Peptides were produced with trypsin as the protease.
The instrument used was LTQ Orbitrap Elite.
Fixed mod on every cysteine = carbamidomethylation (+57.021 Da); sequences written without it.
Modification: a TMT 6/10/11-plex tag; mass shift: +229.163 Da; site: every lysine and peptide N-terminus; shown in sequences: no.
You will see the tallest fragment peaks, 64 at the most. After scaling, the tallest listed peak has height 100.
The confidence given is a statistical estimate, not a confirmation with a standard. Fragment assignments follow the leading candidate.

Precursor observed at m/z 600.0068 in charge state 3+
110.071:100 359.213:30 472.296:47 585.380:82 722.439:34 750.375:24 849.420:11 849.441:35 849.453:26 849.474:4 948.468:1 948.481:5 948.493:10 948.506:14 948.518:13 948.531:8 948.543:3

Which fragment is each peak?
750.375 y6+, 849.441 y7+ +V, 948.518 y8+ +V, 359.213 b1+ +E, 472.296 b2+ +L, 585.380 b3+ +I, 722.439 b4+ +H, 110.071 Imm-H

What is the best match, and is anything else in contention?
{"ELIHQVVEEFGIR": "very high, 99%"}

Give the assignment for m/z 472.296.
m/z 472.296 = b2+; the first 2 residues (EL), charge 1+.

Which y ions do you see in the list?
y6, y7 and y8.

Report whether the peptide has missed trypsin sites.
There are none.